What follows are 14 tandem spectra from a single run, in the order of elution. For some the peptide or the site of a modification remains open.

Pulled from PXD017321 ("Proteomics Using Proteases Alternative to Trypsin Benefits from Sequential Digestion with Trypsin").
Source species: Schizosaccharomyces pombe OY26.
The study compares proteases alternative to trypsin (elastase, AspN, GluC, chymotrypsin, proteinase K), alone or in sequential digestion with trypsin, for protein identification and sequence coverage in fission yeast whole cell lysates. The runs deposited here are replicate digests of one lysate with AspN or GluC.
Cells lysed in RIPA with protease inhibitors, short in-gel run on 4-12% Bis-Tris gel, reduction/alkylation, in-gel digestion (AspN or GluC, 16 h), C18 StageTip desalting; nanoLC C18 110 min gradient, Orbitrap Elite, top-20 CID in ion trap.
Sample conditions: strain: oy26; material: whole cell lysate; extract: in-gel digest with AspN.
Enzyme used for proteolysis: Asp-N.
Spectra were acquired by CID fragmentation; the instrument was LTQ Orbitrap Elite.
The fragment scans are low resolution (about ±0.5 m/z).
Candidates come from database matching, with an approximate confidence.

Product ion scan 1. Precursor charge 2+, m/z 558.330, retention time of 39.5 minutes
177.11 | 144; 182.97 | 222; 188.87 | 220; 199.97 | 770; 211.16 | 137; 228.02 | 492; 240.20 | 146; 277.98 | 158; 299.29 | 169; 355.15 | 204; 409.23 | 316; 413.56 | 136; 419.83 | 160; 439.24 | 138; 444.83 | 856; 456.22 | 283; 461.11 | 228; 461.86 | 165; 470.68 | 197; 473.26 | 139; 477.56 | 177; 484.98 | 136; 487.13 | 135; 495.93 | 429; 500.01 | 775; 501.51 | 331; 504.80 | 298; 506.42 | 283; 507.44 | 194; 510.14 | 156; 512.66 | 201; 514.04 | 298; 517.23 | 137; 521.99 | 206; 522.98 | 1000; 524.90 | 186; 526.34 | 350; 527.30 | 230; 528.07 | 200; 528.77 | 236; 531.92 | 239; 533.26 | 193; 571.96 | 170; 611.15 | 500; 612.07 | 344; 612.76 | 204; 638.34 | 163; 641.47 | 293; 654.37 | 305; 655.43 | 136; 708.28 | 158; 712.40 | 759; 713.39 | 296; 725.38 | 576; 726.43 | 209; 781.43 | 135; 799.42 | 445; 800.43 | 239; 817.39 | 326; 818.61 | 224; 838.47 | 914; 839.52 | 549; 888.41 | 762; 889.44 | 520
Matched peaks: 177.11 [y2 +SA] | 277.98 [y3 +T] | 817.39 [y8] | 409.23 [y8^2] | 888.41 [y9 +A] | 444.83 [y9^2] | 501.51 [y10^2 +L] | 228.02 [b2 +NL] | 526.34 [b5 +AAR] | 654.37 [b6 +K] | 725.38 [b7 +A] | 838.47 [b8 +I] | 199.97 [a2] | 655.43 [b6 iso1] | 726.43 [b7 iso1] | 839.52 [b8 iso1] | 889.44 [y9 iso1]
Putative peptide: NLAARKAITSA
Probability: 0.99
Also possible: none in contention

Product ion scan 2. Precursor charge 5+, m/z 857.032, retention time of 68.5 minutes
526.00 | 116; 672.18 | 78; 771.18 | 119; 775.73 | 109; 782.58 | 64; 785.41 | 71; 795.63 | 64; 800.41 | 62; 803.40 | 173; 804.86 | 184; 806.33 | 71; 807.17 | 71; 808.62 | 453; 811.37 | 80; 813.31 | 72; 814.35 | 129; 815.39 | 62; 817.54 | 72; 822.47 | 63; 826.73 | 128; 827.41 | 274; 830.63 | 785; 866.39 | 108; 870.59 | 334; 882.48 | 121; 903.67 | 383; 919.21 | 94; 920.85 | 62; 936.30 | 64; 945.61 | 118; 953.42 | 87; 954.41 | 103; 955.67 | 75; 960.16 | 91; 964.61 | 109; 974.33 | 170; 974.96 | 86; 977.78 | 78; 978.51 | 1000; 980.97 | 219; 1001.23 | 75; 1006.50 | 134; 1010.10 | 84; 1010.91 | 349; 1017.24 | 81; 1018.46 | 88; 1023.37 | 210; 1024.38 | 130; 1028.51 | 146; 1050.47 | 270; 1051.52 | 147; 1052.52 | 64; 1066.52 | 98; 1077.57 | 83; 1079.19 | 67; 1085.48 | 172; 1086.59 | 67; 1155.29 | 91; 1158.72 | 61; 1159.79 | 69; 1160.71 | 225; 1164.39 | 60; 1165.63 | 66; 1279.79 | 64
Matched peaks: 811.37 [y7] | 882.48 [y8 +A] | 953.42 [y9 +A] | 1050.47 [y10 +P] | 526.00 [y10^2] | 870.59 [y16^2] | 827.41 [y23^3] | 1023.37 [y28^3] | 803.40 [b7] | 1028.51 [b9 +PQ] | 1085.48 [b10 +G] | 814.35 [b22^3] | 785.41 [b7-H2O] | 1051.52 [y10 iso1] | 1086.59 [b10 iso1]
Putative peptide: DQKGNEMPQGKEGEIC(cam)VRGINVTKGYLNNPAANKSSFTK selected as M+1
Probability: 0.85
Also possible: none in contention

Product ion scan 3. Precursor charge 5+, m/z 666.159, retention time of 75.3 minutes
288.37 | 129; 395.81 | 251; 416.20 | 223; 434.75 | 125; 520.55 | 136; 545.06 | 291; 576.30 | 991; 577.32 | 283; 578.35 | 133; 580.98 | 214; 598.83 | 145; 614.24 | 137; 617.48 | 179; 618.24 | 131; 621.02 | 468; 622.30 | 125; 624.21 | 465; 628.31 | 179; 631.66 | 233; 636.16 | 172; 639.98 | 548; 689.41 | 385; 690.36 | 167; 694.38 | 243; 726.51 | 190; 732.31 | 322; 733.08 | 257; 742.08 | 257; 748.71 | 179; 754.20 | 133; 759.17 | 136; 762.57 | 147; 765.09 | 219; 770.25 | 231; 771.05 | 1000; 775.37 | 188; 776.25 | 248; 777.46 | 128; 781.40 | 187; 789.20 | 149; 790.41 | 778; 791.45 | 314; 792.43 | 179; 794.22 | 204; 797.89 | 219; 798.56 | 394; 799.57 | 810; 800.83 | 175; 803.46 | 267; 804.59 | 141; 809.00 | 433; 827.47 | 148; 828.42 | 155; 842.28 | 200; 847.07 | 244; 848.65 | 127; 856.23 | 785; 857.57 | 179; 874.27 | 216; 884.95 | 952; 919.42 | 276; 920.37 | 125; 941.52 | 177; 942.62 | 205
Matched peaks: 416.20 [y3 +KLR] | 576.30 [y4 +C(cam)] | 689.41 [y5 +L] | 790.41 [y6 +T] | 919.42 [y7 +E] | 809.00 [y14^2] | 799.57 [b14^2] | 856.23 [b15^2 +I] | 884.95 [b16^2 +G] | 577.32 [y4 iso1] | 690.36 [y5 iso1] | 791.45 [y6 iso1] | 920.37 [y7 iso1]
Putative peptide: DIPAVNRRTSIIC(cam)TIGPKSN(deam)NVETLC(cam)KLR
Probability: 0.40
Also possible: DIPAVNRRTSIIC(cam)TIGPKSNN(deam)VETLC(cam)KLR - 0.35
Positional isomers that this scan does not fully resolve.

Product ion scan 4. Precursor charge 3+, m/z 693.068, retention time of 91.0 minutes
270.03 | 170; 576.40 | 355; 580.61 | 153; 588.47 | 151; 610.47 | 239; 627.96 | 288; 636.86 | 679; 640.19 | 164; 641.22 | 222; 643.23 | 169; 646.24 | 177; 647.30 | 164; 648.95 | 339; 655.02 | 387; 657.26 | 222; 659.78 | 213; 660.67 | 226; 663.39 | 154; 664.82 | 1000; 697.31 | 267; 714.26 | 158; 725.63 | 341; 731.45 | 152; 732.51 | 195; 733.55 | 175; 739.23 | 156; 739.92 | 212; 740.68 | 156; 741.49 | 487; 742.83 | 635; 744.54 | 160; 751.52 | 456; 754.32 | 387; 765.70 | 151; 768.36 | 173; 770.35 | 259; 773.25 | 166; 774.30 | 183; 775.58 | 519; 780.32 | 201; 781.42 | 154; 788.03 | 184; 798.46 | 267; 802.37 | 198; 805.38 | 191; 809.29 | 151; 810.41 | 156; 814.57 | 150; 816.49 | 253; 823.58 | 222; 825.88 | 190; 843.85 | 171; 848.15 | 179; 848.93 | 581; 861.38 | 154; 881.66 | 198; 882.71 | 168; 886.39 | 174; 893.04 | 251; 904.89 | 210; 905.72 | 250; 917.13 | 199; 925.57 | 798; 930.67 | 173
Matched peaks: none made
Putative peptide: unidentified

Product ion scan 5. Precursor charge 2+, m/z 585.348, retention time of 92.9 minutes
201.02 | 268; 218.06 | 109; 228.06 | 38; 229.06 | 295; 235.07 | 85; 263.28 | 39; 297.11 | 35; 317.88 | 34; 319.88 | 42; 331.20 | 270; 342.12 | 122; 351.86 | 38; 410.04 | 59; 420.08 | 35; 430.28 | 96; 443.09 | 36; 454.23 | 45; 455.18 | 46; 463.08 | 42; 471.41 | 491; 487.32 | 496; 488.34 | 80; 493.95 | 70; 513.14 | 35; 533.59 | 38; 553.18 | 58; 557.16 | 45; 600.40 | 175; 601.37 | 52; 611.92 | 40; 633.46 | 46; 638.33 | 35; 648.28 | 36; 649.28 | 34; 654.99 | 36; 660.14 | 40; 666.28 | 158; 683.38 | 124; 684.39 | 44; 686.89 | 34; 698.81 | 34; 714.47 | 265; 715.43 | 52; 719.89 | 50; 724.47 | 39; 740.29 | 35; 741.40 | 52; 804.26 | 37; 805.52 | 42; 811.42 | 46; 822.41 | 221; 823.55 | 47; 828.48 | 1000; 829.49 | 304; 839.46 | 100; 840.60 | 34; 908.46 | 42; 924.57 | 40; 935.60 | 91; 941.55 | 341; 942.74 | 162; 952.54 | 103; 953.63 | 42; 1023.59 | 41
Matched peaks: 218.06 [y2 +AK] | 331.20 [y3 +I] | 430.28 [y4 +V] | 487.32 [y5 +G] | 600.40 [y6 +L] | 714.47 [y7 +N] | 828.48 [y8 +N] | 941.55 [y9 +I] | 471.41 [y9^2] | 229.06 [b2 +DL] | 342.12 [b3 +I] | 683.38 [b6 +NNL] | 740.29 [b7 +G] | 839.46 [b8 +V] | 952.54 [b9 +I] | 1023.59 [b10 +A] | 553.18 [b5-NH3] | 666.28 [b6-NH3] | 822.41 [b8-NH3] | 935.60 [b9-NH3] | 201.02 [a2 or y2-NH3] | 488.34 [y5 iso1] | 601.37 [y6 iso1] | 684.39 [b6 iso1] | 715.43 [y7 iso1] | 823.55 [b8-NH3 iso1] | 829.49 [y8 iso1] | 840.60 [b8 iso1] | 942.74 [y9 iso1] | 953.63 [b9 iso1]
Putative peptide: DLINNLGVIAK
Probability: 0.99
Also possible: none in contention

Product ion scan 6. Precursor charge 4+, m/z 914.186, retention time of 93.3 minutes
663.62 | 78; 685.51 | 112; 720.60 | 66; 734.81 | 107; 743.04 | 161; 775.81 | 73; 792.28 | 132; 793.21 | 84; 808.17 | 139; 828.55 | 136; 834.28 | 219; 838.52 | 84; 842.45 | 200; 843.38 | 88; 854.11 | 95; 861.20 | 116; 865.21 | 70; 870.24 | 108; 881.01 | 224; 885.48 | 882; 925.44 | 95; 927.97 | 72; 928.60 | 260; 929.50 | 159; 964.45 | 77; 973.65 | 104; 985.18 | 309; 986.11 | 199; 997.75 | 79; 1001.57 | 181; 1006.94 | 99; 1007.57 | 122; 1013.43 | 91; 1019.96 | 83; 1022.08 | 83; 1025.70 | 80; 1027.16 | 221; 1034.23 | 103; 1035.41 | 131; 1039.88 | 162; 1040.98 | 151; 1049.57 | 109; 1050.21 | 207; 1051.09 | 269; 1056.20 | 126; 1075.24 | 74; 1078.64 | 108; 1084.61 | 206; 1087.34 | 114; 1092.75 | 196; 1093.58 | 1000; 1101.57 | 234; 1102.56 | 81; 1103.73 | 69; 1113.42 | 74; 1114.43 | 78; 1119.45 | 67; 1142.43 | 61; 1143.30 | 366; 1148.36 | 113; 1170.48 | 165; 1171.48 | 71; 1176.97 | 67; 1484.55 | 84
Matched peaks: 838.52 [y7] | 925.44 [y8 +S] | 1170.48 [y11 +GGM] | 1484.55 [y15] | 792.28 [y16^2 +V] | 928.60 [y19^2 +GNT] | 1049.57 [y21^2 +EL] | 1142.43 [y23^2 +VS] | 1119.45 [b8] | 685.51 [b10^2 +IH] | 734.81 [b11^2 +V] | 927.97 [b15^2] | 1035.41 [b17^2 +NT] | 743.04 [y15^2 or b19^3] | 985.18 [y20^2 or b16^2] | 1171.48 [y11 iso1]
Putative peptide: DPYEC(cam)YKYIHVSELGNTVGSGIGGMSALRGMYK selected as M+1
Probability: 0.98
Also possible: none in contention

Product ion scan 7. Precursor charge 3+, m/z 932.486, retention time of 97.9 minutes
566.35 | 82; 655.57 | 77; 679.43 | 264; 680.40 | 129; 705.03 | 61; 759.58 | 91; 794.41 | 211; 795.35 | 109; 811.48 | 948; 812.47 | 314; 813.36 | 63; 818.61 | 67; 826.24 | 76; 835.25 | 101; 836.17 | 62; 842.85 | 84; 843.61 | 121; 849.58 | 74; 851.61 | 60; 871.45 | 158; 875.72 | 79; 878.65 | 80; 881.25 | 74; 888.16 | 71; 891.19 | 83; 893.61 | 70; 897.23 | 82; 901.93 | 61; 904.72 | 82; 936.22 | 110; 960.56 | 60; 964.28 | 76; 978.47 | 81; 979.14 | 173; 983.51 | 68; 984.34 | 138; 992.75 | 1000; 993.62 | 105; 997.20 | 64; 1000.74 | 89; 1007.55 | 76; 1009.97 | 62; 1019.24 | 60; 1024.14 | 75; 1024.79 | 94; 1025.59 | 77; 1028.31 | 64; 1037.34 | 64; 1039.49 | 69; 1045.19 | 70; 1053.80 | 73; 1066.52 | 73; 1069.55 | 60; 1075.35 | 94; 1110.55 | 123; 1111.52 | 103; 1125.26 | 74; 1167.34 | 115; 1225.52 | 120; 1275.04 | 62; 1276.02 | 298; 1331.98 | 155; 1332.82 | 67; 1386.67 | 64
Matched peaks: 811.48 [y8] | 1053.80 [y10 +LE] | 1386.67 [y13 +FEG] | 679.43 [y19^3] | 1075.35 [y20^2 +I] | 1167.34 [y22^2 +LA] | 759.58 [b7] | 960.56 [b9 +SN] | 705.03 [b13^2] | 842.85 [b15^2 +FE] | 871.45 [b16^2 +G] | 992.75 [b18^2 +LE] | 1225.52 [b23^2] | 1331.98 [b25^2 +VI] | 794.41 [y8-NH3] | 1039.49 [b10-H2O] | 1110.55 [y11 or y21^2] | 795.35 [y8-NH3 iso1] | 812.47 [y8 iso1]
Putative peptide: DAFKLAISNPDHVFEGLEPPKSGVIN selected as M+1
Probability: 0.90
Also possible: none in contention

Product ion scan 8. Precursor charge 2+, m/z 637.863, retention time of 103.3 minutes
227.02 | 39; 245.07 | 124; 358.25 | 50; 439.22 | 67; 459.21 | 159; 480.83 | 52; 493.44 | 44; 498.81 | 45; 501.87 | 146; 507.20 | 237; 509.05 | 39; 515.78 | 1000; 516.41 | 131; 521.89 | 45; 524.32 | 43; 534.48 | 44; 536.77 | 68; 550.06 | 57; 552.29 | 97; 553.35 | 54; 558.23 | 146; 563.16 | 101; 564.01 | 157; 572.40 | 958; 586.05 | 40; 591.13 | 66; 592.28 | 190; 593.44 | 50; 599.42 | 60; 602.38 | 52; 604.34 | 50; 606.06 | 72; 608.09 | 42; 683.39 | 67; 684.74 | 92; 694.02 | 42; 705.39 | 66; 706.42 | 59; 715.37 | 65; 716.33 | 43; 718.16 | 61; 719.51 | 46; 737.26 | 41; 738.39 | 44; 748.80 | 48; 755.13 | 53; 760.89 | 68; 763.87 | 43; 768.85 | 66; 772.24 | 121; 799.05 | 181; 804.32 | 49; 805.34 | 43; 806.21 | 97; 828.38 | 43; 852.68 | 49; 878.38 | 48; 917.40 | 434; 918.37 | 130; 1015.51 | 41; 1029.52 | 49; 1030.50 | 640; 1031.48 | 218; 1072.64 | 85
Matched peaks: 245.07 [y2 +LL] | 358.25 [y3 +L] | 683.39 [y6 +PDI] | 1072.64 [y9 +FKN] | 536.77 [y9^2] | 602.38 [y10^2 +M] | 592.28 [b5] | 804.32 [b7 +PD] | 917.40 [b8 +I] | 459.21 [b8^2] | 1030.50 [b9 +L] | 515.78 [b9^2] | 572.40 [b10^2 +L] | 593.44 [b5 iso1] | 918.37 [b8 iso1] | 1031.48 [b9 iso1]
Putative peptide: AMFKNPDILLL
Probability: 0.99
Also possible: none in contention

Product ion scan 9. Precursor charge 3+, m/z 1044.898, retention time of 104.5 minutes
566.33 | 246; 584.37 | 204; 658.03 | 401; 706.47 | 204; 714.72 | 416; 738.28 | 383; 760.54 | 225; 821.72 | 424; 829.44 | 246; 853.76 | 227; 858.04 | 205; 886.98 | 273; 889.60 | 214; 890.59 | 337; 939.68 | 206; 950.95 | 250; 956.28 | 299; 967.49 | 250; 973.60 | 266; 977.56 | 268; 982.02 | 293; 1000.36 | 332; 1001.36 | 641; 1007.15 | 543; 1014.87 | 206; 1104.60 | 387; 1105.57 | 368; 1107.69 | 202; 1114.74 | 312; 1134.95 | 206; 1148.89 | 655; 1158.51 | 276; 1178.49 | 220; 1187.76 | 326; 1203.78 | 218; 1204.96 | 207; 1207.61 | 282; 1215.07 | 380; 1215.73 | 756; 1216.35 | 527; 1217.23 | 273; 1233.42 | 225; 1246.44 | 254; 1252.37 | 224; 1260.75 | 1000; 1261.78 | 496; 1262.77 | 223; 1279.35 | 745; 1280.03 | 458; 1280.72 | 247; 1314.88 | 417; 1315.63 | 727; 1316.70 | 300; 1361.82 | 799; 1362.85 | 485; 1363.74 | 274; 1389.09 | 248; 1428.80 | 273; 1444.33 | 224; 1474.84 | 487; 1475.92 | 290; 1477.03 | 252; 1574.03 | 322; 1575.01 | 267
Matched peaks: 760.54 [y6] | 889.60 [y7 +E] | 1104.60 [y9 +SK] | 1203.78 [y10 +V] | 1260.75 [y11 +G] | 1361.82 [y12 +T] | 1474.84 [y13 +L] | 1574.03 [y14 +V] | 1001.36 [y19^2] | 1114.74 [y21^2 +NL] | 1158.51 [y22^2 +S] | 1215.07 [y23^2 +N] | 1279.35 [y24^2 +K] | 1314.88 [y25^2 +A] | 566.33 [b10^2] | 829.44 [b16^2] | 1014.87 [b20^2] | 956.28 [b19-H2O^2] | 1428.80 [b27^2 or b14-NH3] | 1204.96 [y10 iso1] | 1261.78 [y11 iso1] | 1362.85 [y12 iso1] | 1475.92 [y13 iso1] | 1575.01 [y14 iso1]
Putative peptide: DIQFAKNSNLGGSLLVLTGVSKEEEILEK selected as M+1
Probability: 0.98
Also possible: none in contention

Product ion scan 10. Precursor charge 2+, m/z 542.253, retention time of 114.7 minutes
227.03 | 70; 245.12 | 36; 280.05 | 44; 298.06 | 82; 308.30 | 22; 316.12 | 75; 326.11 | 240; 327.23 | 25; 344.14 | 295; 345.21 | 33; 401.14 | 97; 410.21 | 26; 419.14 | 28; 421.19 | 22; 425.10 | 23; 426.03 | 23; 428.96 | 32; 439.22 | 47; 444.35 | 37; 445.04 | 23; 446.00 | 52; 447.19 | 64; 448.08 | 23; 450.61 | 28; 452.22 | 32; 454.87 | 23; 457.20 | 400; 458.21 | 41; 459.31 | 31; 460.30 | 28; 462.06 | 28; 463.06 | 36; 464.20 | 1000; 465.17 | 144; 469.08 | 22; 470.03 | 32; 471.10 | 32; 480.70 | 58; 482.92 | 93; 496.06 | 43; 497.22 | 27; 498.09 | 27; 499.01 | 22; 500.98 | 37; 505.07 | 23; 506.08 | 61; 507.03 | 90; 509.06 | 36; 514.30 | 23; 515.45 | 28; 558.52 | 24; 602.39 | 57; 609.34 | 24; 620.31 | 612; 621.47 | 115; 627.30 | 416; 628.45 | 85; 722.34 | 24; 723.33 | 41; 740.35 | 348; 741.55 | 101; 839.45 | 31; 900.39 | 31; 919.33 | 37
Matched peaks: 280.05 [y2 +NF] | 464.20 [y4 +PS] | 627.30 [y5 +Y] | 740.35 [y6 +L] | 839.45 [y7 +V] | 245.12 [b2 +(ac)-DS] | 344.14 [b3 +V] | 457.20 [b4 +L] | 620.31 [b5 +Y] | 447.19 [y4-NH3] | 609.34 [y5-H2O] | 722.34 [y6-H2O] | 723.33 [y6-NH3] | 227.03 [b2-H2O] | 326.11 [b3-H2O] | 439.22 [b4-H2O] | 900.39 [b8-H2O] | 316.12 [a3] | 448.08 [y4-NH3 iso1] | 458.21 [b4 iso1] | 465.17 [y4 iso1] | 621.47 [b5 iso1] | 628.45 [y5 iso1]
Putative peptide: (ac)-DSVLYPSNF
Probability: 0.85
Also possible: none in contention

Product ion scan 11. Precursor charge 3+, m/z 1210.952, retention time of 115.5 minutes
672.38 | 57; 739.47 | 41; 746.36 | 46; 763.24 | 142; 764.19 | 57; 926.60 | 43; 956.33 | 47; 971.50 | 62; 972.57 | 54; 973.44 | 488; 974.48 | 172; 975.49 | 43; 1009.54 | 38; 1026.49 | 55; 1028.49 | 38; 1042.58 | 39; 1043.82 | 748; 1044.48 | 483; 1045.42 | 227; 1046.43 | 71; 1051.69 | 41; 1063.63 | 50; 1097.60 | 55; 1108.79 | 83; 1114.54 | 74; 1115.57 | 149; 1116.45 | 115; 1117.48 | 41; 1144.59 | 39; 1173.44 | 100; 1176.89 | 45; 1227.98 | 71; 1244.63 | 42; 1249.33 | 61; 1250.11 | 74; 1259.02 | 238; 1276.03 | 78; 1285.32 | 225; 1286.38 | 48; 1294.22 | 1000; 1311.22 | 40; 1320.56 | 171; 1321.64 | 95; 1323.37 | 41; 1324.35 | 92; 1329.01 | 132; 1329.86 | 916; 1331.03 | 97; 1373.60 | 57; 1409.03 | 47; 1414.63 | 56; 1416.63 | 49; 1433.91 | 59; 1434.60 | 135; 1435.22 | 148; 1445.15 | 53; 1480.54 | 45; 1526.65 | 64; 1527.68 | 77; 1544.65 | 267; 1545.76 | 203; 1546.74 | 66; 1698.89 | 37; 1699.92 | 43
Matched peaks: 763.24 [y7] | 973.44 [y9 +PL] | 1044.48 [y10 +A] | 1115.57 [y11 +A] | 1043.82 [y20^2] | 1323.37 [y27^2] | 672.38 [b7] | 1173.44 [b25^2] | 1259.02 [b27^2 +GI] | 1294.22 [b28^2 +A] | 1329.86 [b29^2 +A] | 1435.22 [b31^2 +PL] | 1698.89 [b36^2] | 746.36 [y7-NH3] | 1026.49 [y10-H2O] | 1097.60 [y11-H2O] | 1527.68 [b18-H2O] | 1285.32 [b28-H2O^2] | 1320.56 [b29-H2O^2] | 764.19 [y7 iso1] | 974.48 [y9 iso1] | 1045.42 [y10 iso1] | 1116.45 [y11 iso1]
Putative peptide: DGIATN(deam)VAGSVSSGSAGIPKFTVVEGIAAPLPM(ox)ANVDT
Probability: 0.75
Also possible: DGIATNVAGSVSSGSAGIPKFTVVEGIAAPLPM(ox)ANVDT selected as M+1 - 0.15
Deamidation and a 13C precursor both add about 1 Da.

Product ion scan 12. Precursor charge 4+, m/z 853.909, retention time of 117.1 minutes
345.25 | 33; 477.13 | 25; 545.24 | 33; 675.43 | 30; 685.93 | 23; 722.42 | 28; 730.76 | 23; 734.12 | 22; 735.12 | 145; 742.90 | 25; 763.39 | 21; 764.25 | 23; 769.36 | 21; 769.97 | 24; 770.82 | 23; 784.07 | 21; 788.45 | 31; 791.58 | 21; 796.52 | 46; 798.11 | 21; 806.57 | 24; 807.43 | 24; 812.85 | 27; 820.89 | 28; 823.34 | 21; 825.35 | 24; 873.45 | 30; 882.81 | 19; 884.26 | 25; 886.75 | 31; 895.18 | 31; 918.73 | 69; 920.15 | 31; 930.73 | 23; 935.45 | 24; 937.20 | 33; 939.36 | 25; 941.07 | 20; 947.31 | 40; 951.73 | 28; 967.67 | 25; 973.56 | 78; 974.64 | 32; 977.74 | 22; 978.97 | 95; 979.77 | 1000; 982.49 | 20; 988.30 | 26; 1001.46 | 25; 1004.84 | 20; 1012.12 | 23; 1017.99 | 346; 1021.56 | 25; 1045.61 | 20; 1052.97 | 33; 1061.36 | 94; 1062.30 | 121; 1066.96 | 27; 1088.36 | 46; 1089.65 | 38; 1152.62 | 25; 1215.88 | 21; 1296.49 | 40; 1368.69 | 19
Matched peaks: 345.25 [y3 +PTK] | 675.43 [y6 +MAK] | 806.57 [y7 +M] | 935.45 [y8 +E] | 1368.69 [y12] | 895.18 [y16^2] | 951.73 [y17^2 +I] | 1017.99 [y28^3] | 1061.36 [y29^3 +M] | 477.13 [b4] | 788.45 [y7-H2O] | 1045.61 [y9-H2O]
Putative peptide: DDMDPSTFEAKAAMILHGLGFTQEMMAKPTK selected as M+1
Probability: 0.99
Also possible: none in contention

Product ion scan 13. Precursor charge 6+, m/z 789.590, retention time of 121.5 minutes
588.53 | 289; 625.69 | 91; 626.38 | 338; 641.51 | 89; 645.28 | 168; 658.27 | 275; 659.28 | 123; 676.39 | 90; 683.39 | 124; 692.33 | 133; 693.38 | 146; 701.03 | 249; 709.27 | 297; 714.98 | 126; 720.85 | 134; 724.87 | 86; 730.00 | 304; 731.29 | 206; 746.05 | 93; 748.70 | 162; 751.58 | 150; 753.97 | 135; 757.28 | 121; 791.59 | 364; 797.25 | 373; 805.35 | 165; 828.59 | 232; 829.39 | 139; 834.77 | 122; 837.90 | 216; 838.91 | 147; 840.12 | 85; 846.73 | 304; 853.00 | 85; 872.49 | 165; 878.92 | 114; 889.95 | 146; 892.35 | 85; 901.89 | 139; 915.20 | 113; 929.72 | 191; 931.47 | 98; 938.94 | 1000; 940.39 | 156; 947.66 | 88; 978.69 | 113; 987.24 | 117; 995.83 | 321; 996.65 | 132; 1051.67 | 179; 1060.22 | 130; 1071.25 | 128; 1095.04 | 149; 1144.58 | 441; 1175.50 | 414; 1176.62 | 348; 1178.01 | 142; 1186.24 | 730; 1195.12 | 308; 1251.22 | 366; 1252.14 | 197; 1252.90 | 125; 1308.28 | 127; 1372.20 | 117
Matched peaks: 658.27 [y5] | 805.35 [y6 +F] | 1175.50 [y9 +PSW] | 1144.58 [b20^2] | 1251.22 [b22^2 +TI] | 659.28 [y5 iso1] | 1176.62 [y9 iso1]
Putative peptide: DIDMSKRAGELTTEELERIVTIIQNPSQFKIPSWFLNRQK selected as M+1
Probability: 0.85
Also possible: none in contention

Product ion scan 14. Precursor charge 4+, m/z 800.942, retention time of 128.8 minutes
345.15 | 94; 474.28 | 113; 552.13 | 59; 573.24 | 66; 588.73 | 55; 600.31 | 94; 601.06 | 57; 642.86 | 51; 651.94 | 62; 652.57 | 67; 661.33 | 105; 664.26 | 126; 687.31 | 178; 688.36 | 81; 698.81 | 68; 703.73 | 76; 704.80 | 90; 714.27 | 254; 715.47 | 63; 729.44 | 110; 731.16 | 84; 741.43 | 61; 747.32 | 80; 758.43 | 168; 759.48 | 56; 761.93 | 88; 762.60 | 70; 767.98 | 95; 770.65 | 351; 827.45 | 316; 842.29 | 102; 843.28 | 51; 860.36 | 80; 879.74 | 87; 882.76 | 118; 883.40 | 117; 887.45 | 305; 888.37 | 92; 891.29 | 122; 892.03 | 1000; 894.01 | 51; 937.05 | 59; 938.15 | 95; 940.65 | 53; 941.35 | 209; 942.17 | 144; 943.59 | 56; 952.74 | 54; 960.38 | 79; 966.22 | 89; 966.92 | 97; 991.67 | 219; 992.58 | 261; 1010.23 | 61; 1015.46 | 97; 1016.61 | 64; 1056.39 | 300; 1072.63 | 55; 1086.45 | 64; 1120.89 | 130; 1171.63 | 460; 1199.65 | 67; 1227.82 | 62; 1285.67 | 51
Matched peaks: 345.15 [y3 +GLR] | 474.28 [y4 +E] | 573.24 [y5 +V] | 687.31 [y6 +N] | 758.43 [y7 +A] | 887.45 [y8 +E] | 1015.46 [y9 +K] | 1086.45 [y10 +A] | 1199.65 [y11 +L] | 600.31 [y11^2] | 770.65 [y14^2 +LVK] | 827.45 [y15^2 +L] | 941.35 [y17^2 +VE] | 991.67 [y18^2 +T] | 1056.39 [y19^2 +E] | 1120.89 [y20^2 +E] | 1171.63 [y21^2 +T] | 1227.82 [y22^2 +I] | 747.32 [b6] | 860.36 [b7 +I] | 741.43 [y7-NH3] | 882.76 [y16-H2O^2] | 992.58 [b17-H2O^2] | 729.44 [b6-H2O or b19^3] | 761.93 [y14-NH3^2 or y14-H2O^2] | 688.36 [y6 iso1] | 759.48 [y7 iso1] | 888.37 [y8 iso1] | 1016.61 [y9 iso1]
Putative peptide: (ac)-DFSKNLITEETVELLVKLAKEANVEGLR
Probability: 0.80
Also possible: none in contention